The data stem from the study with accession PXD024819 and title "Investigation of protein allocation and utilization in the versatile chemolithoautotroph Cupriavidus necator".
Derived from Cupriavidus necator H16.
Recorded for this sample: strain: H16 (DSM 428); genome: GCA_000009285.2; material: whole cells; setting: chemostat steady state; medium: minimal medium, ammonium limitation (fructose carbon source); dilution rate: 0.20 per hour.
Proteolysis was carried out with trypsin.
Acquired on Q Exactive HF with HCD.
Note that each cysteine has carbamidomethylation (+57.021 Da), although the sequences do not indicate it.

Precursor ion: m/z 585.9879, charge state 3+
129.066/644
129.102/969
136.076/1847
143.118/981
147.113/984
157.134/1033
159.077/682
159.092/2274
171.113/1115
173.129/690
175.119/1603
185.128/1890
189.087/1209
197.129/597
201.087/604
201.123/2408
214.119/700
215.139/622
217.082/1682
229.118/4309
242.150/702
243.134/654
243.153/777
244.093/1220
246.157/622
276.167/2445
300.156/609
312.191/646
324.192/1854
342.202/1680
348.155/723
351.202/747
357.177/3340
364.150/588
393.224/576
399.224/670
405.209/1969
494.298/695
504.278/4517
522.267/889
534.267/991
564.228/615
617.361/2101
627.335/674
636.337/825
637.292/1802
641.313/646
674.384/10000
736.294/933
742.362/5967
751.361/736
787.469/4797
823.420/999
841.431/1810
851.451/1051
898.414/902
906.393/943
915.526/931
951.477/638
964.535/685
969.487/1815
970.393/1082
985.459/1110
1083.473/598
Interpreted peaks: a2+ (171.113), internal LS-CO (173.129), y1+ (175.119), internal LS (201.123), internal ID (229.118), internal QL (242.150), y2+ (276.167), b3+ (312.191), internal LVE-H2O (324.192), internal LVE (342.202), b4+ (399.224), y3+ (405.209), b5-H2O+ (494.298), y4+ (504.278), y5+ (617.361), b6+ (627.335), internal PLSIDD (641.313), y6+ (674.384), b7+ (742.362), y7+ (787.469), b8-H2O+ (823.420), b8+ (841.431), y8+ (915.526), b9-H2O+ (951.477), b9+ (969.487)
Possible sequences: {"TPLSIDDVQLGLVETR": "high"}
Mods: none | Chemical formula: C76H130N20O27 | Protein's organism: Cupriavidus necator | Order taken from the database: T1-L3, I5-D6